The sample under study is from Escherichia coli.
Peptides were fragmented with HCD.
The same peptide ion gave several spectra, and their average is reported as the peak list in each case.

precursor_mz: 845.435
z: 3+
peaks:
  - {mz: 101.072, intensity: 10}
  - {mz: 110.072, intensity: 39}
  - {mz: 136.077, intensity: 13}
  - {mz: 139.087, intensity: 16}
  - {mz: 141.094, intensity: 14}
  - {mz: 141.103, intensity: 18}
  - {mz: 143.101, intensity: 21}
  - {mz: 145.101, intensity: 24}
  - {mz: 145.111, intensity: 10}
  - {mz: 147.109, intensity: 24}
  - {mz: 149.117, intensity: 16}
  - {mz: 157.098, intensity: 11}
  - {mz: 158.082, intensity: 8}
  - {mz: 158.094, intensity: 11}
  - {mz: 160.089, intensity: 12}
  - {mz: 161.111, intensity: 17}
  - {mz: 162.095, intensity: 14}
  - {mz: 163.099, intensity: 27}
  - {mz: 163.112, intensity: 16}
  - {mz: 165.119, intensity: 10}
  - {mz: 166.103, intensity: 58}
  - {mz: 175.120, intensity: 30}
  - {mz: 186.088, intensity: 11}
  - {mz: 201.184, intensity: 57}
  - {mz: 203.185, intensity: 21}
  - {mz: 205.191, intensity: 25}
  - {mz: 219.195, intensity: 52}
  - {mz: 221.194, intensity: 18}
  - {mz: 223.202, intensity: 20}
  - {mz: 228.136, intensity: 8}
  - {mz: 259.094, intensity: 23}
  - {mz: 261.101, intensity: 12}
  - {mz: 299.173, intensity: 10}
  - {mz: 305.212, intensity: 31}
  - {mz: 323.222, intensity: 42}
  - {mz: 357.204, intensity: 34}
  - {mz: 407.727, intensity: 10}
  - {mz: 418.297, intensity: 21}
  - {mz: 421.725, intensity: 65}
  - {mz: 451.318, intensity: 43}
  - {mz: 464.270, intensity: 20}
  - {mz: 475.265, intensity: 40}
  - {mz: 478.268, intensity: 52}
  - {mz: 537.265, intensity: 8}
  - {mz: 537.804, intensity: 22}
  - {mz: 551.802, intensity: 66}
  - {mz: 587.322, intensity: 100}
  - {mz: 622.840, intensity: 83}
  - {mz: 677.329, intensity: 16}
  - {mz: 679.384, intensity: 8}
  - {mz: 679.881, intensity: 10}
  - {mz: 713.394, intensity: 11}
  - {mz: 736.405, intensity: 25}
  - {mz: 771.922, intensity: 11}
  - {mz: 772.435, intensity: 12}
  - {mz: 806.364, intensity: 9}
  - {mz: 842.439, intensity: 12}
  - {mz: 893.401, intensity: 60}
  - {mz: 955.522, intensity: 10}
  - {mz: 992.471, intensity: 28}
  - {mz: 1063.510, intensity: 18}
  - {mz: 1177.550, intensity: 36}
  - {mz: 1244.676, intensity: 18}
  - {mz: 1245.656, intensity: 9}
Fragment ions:
101.072,immonium Q
110.072,immonium H
158.094,y1-NH3
175.120,y1
186.088,internal NA
228.136,internal IN
299.173,internal AIN
305.212,cleaved tag
357.204,b3 2+
421.725,b4 2+
475.265,y4
478.268,b5 2+
551.802,b6 2+
587.322,b7 2+
622.840,b8 2+
677.329,y6
679.384,b9 2+
679.881,b9 2+ M+1
713.394,b3
736.405,b10 2+
771.922,b11 2+
772.435,b11 2+ M+1
806.364,y7
842.439,b4
893.401,y8
955.522,b5
992.471,y9
1063.510,y10
1177.550,y11
1244.676,b8
Match: (itraq8)-RHDEIFAAINAVSESDAQTR
Est. probability: 99%
Mods: an iTRAQ 8-plex tag on the N-terminus
Theoretical neutral mass: 2533.2828 Da
Intensity explained: 55%